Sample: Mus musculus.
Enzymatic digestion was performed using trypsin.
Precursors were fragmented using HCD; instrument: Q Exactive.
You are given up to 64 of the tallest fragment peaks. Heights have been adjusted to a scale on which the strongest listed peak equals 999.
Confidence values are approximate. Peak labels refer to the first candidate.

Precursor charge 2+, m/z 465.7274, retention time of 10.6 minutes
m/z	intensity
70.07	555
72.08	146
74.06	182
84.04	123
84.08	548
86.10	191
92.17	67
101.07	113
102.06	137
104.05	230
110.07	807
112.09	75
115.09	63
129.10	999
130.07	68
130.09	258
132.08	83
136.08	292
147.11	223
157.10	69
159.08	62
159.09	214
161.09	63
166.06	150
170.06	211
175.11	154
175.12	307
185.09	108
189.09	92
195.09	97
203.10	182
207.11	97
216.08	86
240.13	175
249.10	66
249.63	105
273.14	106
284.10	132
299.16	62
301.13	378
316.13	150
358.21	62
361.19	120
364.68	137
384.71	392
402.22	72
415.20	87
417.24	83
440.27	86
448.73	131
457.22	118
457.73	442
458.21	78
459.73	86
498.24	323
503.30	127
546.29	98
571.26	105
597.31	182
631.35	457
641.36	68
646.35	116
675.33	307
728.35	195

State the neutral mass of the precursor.
929.440 Da, i.e. (m/z − 1.00728) × 2.

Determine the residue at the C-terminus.
Arginine (R)

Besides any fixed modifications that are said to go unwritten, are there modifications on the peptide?
No reportable modification.

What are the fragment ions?
175.12	y1 +R
361.19	y3 +GE
498.24	y4 +H
249.63	y4 2+
597.31	y5 +V
299.16	y5 2+
728.35	y6 +M
364.68	y6 2+
415.20	y7 2+ +T
203.10	b2 +TT
185.09	b2-H2O
316.13	b3-H2O
74.06	a1
175.11	a2
72.08	V immonium
84.04	E-H2O immonium
102.06	E immonium
104.05	M immonium
110.07	H immonium
112.09	R-NH3 immonium

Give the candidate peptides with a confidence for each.
1. TTMVHGER: 0.99

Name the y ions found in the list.
y1, y3, y4, y5, y6 and y7.

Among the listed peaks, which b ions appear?
b2.

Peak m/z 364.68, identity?
The signal at m/z 364.68 is annotated y6 2+: the last 6 residues (MVHGER), charge 2+.

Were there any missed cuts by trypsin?
None present.